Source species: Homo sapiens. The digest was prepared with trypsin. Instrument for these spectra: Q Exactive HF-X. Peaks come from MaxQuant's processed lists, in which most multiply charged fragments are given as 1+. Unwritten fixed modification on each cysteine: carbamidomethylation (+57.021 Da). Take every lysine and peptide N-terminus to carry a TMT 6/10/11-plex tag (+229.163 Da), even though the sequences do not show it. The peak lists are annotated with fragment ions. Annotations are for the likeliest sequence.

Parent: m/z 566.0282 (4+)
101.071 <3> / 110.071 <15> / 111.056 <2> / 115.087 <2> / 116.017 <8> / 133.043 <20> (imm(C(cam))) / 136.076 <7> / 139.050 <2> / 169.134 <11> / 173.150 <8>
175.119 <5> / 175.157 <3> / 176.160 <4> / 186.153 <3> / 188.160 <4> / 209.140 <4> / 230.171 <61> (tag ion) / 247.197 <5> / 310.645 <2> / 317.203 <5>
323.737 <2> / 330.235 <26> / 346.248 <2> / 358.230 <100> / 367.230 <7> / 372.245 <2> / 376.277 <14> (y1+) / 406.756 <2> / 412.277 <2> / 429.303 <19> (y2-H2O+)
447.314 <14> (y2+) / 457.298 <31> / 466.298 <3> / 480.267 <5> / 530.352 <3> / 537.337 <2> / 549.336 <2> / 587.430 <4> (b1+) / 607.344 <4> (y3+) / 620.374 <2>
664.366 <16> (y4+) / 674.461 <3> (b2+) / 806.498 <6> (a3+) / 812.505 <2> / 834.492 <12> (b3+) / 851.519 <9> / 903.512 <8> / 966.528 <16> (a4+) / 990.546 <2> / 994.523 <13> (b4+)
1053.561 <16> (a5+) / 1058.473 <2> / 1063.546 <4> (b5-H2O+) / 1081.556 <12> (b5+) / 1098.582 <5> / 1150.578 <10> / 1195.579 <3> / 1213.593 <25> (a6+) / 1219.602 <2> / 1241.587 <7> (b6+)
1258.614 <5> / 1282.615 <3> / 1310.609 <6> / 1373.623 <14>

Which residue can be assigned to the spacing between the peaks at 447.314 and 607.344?
Peak-to-peak difference 160.030; matches cysteine (C) with carbamidomethylation, residue mass 160.031.

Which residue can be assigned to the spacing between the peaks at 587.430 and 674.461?
The spacing of 87.031 matches serine (S), whose residue mass is 87.032.

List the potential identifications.
KSCCSCCPVGCAK (confidence 99%)

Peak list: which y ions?
y1, y2, y3 and y4.